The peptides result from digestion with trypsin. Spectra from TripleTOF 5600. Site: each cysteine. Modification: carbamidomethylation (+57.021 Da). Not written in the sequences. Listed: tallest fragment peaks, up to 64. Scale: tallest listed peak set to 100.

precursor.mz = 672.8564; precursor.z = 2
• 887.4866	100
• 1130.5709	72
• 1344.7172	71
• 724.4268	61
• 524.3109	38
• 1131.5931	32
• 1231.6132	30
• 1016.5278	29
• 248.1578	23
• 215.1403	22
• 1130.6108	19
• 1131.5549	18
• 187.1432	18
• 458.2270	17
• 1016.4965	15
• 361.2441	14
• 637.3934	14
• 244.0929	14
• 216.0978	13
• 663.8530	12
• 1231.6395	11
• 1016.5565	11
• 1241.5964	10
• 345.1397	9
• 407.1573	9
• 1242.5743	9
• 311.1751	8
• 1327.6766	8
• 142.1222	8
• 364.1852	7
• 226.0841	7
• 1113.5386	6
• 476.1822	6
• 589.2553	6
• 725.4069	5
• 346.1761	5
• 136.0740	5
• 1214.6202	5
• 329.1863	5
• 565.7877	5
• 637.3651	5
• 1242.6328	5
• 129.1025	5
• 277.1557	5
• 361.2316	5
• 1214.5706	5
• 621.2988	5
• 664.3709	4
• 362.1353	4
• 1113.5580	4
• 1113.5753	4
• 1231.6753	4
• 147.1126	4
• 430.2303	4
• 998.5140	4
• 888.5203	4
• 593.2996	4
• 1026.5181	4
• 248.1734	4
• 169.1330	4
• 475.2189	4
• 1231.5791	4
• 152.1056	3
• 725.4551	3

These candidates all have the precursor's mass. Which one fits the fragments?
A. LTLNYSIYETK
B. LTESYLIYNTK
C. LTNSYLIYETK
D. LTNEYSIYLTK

The answer is D, LTNEYSIYLTK. Matched b and y fragment ions: 6 for A, 6 for B, 8 for C and 15 for D.

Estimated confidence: confident
Ion assignments: y7 887.49, y9 1130.57, y6 724.43, y4 524.31, y10 1231.61, y8 1016.53, y2 248.16, b2 215.14, a2 187.14, b4 458.23, y3 361.24, y5 637.39, internal NE 244.09, internal TN 216.10, precursor-H2O++ 663.85, internal TNE 345.14, internal NEY 407.16, b3-H2O 311.18, internal YSI 364.19, internal NE-H2O 226.08, y9-NH3 1113.54, internal YSI-H2O 346.18, imm(Y) 136.07, b3 329.19, y9++ 565.79, y1-H2O 129.10, internal IY 277.16, y10-NH3 1214.57, b5 621.30, y1 147.11, a4 430.23, y8-H2O 998.51